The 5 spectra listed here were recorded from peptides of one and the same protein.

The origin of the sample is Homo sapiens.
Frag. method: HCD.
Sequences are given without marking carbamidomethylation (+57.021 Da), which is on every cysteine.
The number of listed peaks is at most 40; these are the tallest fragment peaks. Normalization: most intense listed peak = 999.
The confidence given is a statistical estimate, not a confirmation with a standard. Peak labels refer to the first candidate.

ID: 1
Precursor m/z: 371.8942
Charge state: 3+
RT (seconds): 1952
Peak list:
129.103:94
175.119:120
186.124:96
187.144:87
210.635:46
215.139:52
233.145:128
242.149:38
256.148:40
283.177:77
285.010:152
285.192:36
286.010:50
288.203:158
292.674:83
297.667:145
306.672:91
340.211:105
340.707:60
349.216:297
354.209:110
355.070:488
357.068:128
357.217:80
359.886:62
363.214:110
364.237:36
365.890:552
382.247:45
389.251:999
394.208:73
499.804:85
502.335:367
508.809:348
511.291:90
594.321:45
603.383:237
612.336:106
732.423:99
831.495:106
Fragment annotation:
y1: 175.119
y3-H2O²⁺: 186.124
int TL-CO: 187.144
int TL: 215.139
b5²⁺: 256.148
b3: 283.177
int GKV: 285.192
y2: 288.203
b6-H2O²⁺: 297.667
b6²⁺: 306.672
b7-H2O²⁺: 354.209
b7²⁺: 363.214
b4-H2O: 364.237
precursor-H2O³⁺: 365.890
b4: 382.247
y3: 389.251
y9-H2O²⁺: 499.804
y4: 502.335
y9²⁺: 508.809
b5: 511.291
b6-H2O: 594.321
y5: 603.383
b6: 612.336
y6: 732.423
y7: 831.495
Assignment: PGKVETLTIR
Estimated probability: 0.99
Next best: none in contention

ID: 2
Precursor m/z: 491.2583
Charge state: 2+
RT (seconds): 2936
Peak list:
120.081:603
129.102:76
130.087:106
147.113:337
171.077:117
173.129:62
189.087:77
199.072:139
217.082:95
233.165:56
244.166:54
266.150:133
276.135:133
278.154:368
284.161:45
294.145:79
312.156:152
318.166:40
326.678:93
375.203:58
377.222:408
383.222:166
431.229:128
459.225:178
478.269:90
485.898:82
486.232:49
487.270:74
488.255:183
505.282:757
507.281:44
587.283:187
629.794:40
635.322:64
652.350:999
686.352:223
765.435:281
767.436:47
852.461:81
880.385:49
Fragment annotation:
imm F: 120.081
y1-H2O: 129.102
y1-NH3: 130.087
y1: 147.113
a2: 189.087
b2-H2O: 199.072
b2: 217.082
int FQ: 276.135
y2: 278.154
b3-H2O: 312.156
y5-NH3²⁺: 318.166
y5²⁺: 326.678
int FQV: 375.203
y3: 377.222
y6²⁺: 383.222
b4-H2O: 459.225
y4-H2O: 487.270
y4-NH3: 488.255
y4: 505.282
b5-H2O: 587.283
y5-NH3: 635.322
y5: 652.350
b6-H2O: 686.352
y6: 765.435
y7: 852.461
Assignment: ESLFQVMK
Estimated probability: 0.99
Next best: none in contention

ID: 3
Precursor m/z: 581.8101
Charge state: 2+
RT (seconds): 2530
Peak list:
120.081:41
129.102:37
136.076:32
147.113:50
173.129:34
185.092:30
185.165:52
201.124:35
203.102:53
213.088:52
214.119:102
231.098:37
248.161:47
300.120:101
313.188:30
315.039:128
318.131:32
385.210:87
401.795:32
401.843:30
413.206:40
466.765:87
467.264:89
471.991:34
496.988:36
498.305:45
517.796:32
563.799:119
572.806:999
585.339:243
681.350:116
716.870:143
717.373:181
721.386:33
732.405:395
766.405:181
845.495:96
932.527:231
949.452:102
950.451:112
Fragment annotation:
imm F: 120.081
y1-H2O: 129.102
y1: 147.113
int SL-CO: 173.129
int SL: 201.124
a2: 203.102
b2-H2O: 213.088
b2: 231.098
y2: 248.161
b3-H2O: 300.120
b3: 318.131
b4-H2O: 413.206
y8²⁺: 466.765
y8²⁺ iso1: 467.264
y4: 498.305
precursor-H2O²⁺: 572.806
y5: 585.339
y6: 732.405
y7: 845.495
y8: 932.527
Assignment: ETSLFSHLTK
Estimated probability: 0.99
Next best: none in contention

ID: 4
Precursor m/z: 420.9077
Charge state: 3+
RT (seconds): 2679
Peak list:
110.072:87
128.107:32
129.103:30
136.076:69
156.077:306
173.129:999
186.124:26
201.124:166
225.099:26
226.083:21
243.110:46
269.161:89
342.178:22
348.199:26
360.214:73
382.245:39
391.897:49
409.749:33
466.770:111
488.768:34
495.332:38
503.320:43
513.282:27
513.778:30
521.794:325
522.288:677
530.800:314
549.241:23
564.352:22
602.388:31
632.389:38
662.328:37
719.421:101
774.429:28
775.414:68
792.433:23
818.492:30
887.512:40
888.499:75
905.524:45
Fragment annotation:
imm H: 110.072
y1: 156.077
a2: 173.129
b2: 201.124
int SH: 225.099
int QN: 243.110
y2: 269.161
int QNV: 342.178
y6²⁺: 360.214
y3: 382.245
y10³⁺: 391.897
y7²⁺: 409.749
y8²⁺: 466.770
y4: 495.332
y9-H2O²⁺: 521.794
y9-NH3²⁺: 522.288
y9²⁺: 530.800
y5: 632.389
y6: 719.421
y7: 818.492
Assignment: SIQNVSHLILH
Estimated probability: 0.99
Next best: none in contention

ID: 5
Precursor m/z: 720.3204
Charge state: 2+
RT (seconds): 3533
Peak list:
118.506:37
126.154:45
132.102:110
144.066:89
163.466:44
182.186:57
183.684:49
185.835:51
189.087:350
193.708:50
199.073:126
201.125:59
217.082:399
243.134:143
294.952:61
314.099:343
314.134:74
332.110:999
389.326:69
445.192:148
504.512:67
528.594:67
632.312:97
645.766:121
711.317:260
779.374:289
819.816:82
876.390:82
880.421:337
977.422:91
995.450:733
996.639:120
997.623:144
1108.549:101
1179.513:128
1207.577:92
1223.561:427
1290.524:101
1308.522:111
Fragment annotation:
y1: 132.102
a2: 189.087
b2-H2O: 199.073
b2: 217.082
y2-H2O: 243.134
b3-H2O: 314.099
b3: 332.110
b4: 445.192
y5: 632.312
b11-H2O²⁺: 645.766
precursor-H2O²⁺: 711.317
y6: 779.374
y7: 880.421
y8: 995.450
y10: 1223.561
b11-H2O: 1290.524
Assignment: DTDLDTFHFSEL
Estimated probability: 0.99
Next best: none in contention

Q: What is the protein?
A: Toll-like receptor 2 (TLR2, O60603).

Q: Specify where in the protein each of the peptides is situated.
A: ETSLFSHLTK (141-150), SIQNVSHLILH (196-206), DTDLDTFHFSEL (231-242), ESLFQVMK (264-271), PGKVETLTIR (306-315).

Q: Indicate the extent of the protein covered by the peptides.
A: 51 out of 784 residues (7%).